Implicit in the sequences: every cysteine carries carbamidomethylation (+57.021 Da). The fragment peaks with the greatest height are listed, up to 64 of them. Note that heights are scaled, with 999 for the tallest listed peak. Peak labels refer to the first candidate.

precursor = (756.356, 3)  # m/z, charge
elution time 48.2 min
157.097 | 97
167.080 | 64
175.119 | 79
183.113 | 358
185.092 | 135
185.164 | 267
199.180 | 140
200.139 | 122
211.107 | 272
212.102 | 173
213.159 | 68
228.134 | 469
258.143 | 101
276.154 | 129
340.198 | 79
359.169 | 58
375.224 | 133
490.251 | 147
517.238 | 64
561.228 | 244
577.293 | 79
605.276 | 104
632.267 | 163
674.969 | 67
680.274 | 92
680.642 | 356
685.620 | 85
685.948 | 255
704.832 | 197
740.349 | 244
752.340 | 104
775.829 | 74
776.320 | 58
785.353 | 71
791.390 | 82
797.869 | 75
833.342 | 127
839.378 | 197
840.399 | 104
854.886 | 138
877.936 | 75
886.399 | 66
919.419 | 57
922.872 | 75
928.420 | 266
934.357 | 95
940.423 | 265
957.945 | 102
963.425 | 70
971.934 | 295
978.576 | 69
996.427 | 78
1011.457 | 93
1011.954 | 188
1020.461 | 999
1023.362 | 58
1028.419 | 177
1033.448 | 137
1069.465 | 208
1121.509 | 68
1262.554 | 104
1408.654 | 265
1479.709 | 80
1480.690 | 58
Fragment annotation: 276.154 = y2 +EK | 375.224 = y3 +V | 490.251 = y4 +D | 605.276 = y5 +D | 752.340 = y6 +F | 839.378 = y7 +S | 940.423 = y8 +T | 1069.465 = y9 +E | 1408.654 = y12 +PNK | 704.832 = y12^2 | 740.349 = y13^2 +A | 797.869 = y14^2 +D | 854.886 = y15^2 +N | 928.420 = y16^2 +F | 971.934 = y17^2 +S | 1020.461 = y18^2 +P | 680.642 = y18^3 | 228.134 = b2 +LN | 258.143 = y2-H2O | 919.419 = y16-H2O^2 | 963.425 = y17-NH3^2 | 1011.457 = y18-H2O^2 | 1011.954 = y18-NH3^2 | 211.107 = b2-NH3 | 200.139 = a2 | 157.097 = internal PS-CO | 167.080 = internal PS-H2O | 185.092 = internal PS | 212.102 = internal NP | 340.198 = internal PNK | 561.228 = internal PSFND | 632.267 = internal PSFNDA
Suggested sequence: LNPSFNDAPNKETSFDDVEK 99%
Chemical formula: C98H147N25O37 | Calculated mass: 2266.0390 Da | Matched intensity: 66% | Bond coverage: 15 of 19 | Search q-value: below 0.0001 | Observed mass: 2266.046 Da | Order not fixed by the main ion series: L1-N2, P9-K11, E19-K20

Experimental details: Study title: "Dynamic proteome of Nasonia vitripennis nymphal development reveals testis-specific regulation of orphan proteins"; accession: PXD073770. The sample originates from Nasonia vitripennis. The protease here was trypsin. Acquisition instrument: Q Exactive HF.